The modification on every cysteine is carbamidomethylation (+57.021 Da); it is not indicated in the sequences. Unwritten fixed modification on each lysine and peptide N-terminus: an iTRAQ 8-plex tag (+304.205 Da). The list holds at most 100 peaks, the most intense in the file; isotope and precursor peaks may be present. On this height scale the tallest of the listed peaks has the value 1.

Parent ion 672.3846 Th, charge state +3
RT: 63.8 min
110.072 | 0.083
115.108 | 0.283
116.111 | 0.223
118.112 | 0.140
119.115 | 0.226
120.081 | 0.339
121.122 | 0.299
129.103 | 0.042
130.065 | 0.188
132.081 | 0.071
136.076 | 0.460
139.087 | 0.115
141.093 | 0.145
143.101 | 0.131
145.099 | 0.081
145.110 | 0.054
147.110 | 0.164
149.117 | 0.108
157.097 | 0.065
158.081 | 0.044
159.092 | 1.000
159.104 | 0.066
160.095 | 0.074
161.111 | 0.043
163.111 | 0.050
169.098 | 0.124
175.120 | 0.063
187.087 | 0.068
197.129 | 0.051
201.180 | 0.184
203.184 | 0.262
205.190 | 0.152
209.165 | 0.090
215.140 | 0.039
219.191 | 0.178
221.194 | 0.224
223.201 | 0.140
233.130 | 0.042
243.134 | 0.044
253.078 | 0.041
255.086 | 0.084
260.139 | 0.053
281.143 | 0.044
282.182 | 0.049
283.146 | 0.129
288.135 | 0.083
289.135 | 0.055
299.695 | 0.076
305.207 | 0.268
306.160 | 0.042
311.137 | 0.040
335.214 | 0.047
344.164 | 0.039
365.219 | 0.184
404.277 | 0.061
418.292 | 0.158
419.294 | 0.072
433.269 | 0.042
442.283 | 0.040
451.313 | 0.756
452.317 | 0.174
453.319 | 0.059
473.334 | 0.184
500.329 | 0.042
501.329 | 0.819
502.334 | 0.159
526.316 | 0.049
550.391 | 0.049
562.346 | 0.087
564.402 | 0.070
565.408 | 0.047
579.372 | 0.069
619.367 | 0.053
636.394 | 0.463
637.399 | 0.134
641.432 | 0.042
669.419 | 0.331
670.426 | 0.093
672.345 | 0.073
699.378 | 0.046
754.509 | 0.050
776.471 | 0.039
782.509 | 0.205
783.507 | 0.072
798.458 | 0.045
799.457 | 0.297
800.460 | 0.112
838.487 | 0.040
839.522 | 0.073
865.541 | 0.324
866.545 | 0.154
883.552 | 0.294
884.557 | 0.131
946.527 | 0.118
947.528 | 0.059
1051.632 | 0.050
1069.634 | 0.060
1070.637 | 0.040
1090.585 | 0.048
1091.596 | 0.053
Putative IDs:
  PVPAITWFYGQK 0.99
Mass error: -9.0 ppm
Explained intensity: 61%
Bond coverage: 9 of 11
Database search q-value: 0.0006
Precursor neutral mass: 2014.132 Da
Residues whose order the peaks leave open: P1-V2, P3-A4
What each peak is: reporter (115.11); reporter (116.11); reporter (118.11); reporter (119.12); reporter (121.12); imm. Y (136.08); imm. W (159.09); imm. W 13C (160.10); internal PA (169.10); internal VP (197.13); internal TW-CO (260.14); internal PAI (282.18); internal TW (288.14); internal FY (311.14); y1 (451.31); y1 13C (452.32); y1 13C2 (453.32); a2 (473.33); b2 (501.33); b2 13C (502.33); y2-NH3 (562.35); y2 (579.37); y3-NH3 (619.37); y3 (636.39); y3 13C (637.40); b4 (669.42); b4 13C (670.43); a5 (754.51); b5 (782.51); b5 13C (783.51); y11-H2O^2+ (798.46); y4 (799.46); y4 13C (800.46); b6-H2O (865.54); b6-H2O 13C (866.55); b6 (883.55); b6 13C (884.56); y5 (946.53); y5 13C (947.53); b7-H2O (1051.63); b7 (1069.63); b7 13C (1070.64)

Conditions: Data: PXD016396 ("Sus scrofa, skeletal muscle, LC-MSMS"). The sample was sourced from Sus scrofa domesticus. Recorded for this sample: run type: fraction series; strain: Duroc x Landrace x Large White crossbred; material: longissimus dorsi skeletal muscle; multiplexed diets: control (1.31% lysine), lysine deficiency (0.83% lysine), lysine rescue, pooled reference; fraction: 14. enzyme=trypsin. Which instrument and fragmentation? Orbitrap Fusion and HCD.